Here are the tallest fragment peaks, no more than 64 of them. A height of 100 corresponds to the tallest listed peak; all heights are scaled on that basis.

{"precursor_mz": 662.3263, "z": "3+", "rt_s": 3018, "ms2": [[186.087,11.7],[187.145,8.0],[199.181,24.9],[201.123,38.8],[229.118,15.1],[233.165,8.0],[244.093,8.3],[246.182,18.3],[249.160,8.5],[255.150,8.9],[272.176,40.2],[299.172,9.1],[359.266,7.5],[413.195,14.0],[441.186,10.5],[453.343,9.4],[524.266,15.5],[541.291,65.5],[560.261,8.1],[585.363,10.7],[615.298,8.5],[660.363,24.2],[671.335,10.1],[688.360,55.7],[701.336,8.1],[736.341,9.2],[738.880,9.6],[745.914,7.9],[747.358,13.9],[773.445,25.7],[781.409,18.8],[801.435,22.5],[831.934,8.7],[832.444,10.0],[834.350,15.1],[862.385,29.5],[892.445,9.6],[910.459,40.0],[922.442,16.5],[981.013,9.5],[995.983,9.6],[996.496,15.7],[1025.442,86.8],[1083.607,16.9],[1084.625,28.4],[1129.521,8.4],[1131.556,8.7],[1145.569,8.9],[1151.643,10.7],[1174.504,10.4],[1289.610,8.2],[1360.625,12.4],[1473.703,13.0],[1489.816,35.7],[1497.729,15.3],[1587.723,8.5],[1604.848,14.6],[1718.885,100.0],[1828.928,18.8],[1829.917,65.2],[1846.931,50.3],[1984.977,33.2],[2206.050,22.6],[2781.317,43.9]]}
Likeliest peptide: M[+15.9949]SSHIFDLKEGETLSFK (90%)
Chemical formula: C88H137N21O29S | Theoretical neutral mass: 1983.9612 Da | Backbone bonds with an ion: 4 of 16 | Species: Candida albicans | Neutral mass: 1983.957 Da | Order not fixed by the main ion series: M1-S3, H4-D7, L8-K9, G11-K17
Assigned peaks: 910.46: y8, 1984.98: precursor, 781.41: y7, 834.35: b7, 1151.64: y10, 832.44: y14++, 892.45: y8-H2O
Probably mixed in: KFQHFIQGGDTGNREQFINALVK (4+), giving 246.18: y2, 359.27: y3, 541.29: b4, 688.36: b5, 1489.82: y13, 1604.85: y14, 1718.89: y16

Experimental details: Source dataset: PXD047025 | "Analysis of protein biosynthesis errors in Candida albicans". The sample was obtained from Candida albicans. The sample: strain: T0; genotype: wild type; material: cells; medium: YPD; time: exponential phase (OD 1.0-1.5). Digestion: trypsin. The instrument was Q Exactive.